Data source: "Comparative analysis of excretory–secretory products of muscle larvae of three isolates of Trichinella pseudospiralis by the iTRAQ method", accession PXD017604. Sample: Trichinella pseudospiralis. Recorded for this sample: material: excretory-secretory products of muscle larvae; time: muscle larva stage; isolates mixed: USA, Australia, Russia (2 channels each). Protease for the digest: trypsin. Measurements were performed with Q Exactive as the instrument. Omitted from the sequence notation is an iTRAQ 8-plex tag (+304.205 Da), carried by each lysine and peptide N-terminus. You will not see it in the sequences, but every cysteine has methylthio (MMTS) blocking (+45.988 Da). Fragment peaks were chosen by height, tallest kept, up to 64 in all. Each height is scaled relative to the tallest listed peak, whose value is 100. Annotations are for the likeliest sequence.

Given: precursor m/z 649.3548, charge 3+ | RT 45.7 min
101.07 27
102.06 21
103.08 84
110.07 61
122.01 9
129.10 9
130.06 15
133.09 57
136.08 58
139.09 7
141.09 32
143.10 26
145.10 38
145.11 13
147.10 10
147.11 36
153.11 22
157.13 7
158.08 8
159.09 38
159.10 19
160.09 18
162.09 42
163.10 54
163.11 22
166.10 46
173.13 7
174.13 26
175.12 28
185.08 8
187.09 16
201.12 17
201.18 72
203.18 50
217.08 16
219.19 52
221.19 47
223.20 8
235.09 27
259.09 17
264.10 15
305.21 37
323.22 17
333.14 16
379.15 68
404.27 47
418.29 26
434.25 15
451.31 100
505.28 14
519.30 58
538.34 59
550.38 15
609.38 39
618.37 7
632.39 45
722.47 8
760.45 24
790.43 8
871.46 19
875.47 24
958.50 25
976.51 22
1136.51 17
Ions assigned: y1 451.31 | y2 538.34 | y3 609.38 | y4 722.47 | y5 871.46 | b1 404.27 | b2 519.30 | b3 632.39 | b4 760.45 | b5 875.47 | b6 976.51 | b6-H2O 958.50 | imm Q 101.07 | cleaved tag 305.21
Rank 1: VDLQDTVCLASK
Estimated confidence: confident
Mods: only the fixed ones; Chemical formula: C69[13C]14H144N20[15N]2O26S2; Calculated monoisotopic mass: 1945.0474 Da; Mass error: -2.5 ppm; Explained intensity: 28%; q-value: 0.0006; Precursor neutral mass: 1945.043 Da; Order not shown by the fragments: none